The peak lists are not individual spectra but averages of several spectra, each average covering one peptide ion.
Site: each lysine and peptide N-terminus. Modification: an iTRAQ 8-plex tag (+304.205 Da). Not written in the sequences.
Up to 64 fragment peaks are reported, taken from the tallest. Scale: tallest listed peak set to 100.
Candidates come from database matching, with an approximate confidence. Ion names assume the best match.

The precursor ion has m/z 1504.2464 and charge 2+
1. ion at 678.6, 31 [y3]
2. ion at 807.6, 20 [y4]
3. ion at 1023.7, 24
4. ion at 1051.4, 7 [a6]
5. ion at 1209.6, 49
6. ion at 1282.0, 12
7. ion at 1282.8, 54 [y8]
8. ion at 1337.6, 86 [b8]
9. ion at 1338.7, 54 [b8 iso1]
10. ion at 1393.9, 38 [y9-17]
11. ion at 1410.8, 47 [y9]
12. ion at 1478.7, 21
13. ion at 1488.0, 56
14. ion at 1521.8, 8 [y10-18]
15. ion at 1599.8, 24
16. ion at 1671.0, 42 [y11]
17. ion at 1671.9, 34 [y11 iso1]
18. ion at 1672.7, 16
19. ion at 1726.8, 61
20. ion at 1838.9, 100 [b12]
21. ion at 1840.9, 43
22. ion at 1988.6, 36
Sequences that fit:
#1 FYTTDFEEMEQLFNTEINK | 0.90
Elemental formula: C122[13C]14H203N29[15N]2O43S
Monoisotopic mass: 3006.4782 Da
Explained intensity: 60%
From protein: Magnesium-protoporphyrin IX monomethyl ester [oxidative] cyclase, chloroplastic (CRD1, Q9M591)
Protein positions: 70-88
Protein's organism: Arabidopsis thaliana
Order not fixed by the main ion series: F1-E8, M9-E10, F13-T15, I17-K19

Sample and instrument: Taxonomy: Arabidopsis thaliana. The spectra were recorded with CID fragmentation. Expect fragment mass errors of up to 0.5 m/z.